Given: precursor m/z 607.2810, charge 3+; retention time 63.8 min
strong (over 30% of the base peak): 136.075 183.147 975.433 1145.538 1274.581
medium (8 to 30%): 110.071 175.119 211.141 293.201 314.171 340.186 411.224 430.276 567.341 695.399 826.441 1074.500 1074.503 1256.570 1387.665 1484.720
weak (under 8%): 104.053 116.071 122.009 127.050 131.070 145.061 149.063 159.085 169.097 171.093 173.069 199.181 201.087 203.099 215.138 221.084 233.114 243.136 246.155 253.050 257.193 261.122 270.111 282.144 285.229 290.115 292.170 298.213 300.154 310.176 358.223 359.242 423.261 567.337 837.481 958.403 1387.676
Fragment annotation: 175.119 = y1; 246.155 = y2; 359.242 = y3; 430.276 = y4; 567.337 = y5; 695.399 = y6; 826.441 = y7; 975.433 = y8; 1074.500 = y9; 1145.538 = y10; 1274.581 = y11; 1387.665 = y12; 1484.720 = y13; 958.403 = y8-NH3; 1256.570 = y11-H2O; 145.061 = a2; 201.087 = int EA; 215.138 = int LE-CO; 243.136 = int LE; 261.122 = int YP; 282.144 = int EAV-H2O; 300.154 = int EAV; 314.171 = int LEA; 340.186 = int PLE; 411.224 = int PLEA; 104.053 = Imm-M; 110.071 = Imm-H; 136.075 = Imm-Y
Call: GDYPLEAVC(mmts)MQHAIAR
Assignment confidence: very high
Modifications: methylthio (MMTS) blocking on C9 | Calculated monoisotopic mass: 1818.8215 Da | Error: -0.2 ppm | Share of listed intensity explained: 71% | Bond coverage: 13 of 15 | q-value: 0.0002 | Measured neutral mass: 1818.821 Da | Residues whose order the peaks leave open: G1-Y3

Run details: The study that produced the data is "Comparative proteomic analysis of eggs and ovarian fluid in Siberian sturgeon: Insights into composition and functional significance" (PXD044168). Origin (species): Acipenser baerii. Digestion: trypsin. Instrument of acquisition: Orbitrap Exploris 480.